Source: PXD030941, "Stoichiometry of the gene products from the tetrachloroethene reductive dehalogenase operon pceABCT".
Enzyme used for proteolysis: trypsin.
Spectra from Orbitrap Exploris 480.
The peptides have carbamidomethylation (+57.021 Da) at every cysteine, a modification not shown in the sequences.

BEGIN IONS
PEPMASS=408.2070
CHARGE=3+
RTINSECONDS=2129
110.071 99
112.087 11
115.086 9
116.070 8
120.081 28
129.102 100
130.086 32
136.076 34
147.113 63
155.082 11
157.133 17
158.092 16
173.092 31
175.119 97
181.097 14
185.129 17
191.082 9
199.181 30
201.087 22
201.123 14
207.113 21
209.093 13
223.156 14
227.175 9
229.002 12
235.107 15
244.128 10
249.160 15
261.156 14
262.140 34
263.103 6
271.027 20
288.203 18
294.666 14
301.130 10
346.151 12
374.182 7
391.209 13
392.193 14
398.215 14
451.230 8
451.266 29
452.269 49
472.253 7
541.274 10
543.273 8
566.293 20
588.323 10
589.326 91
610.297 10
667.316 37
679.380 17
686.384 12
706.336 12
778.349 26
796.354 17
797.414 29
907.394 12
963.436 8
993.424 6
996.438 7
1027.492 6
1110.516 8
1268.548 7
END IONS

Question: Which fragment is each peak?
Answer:
- 147.113: y(1)
- 261.156: y(2)
- 398.215: y(3)
- 610.297: y(5)
- 667.316: y(6)
- 796.354: y(7)
- 996.438: y(9)
- 227.175: b(2)
- 129.102: y(1)-H2O
- 130.086: y(1)-NH3
- 244.128: y(2)-NH3
- 778.349: y(7)-H2O
- 907.394: y(8)-H2O
- 199.181: a(2)
- 110.071: Imm-H

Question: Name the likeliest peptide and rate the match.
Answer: ILAEEGPDHNK - very high, 99%

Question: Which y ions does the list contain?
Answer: y1, y2, y3, y5, y6, y7 and y9.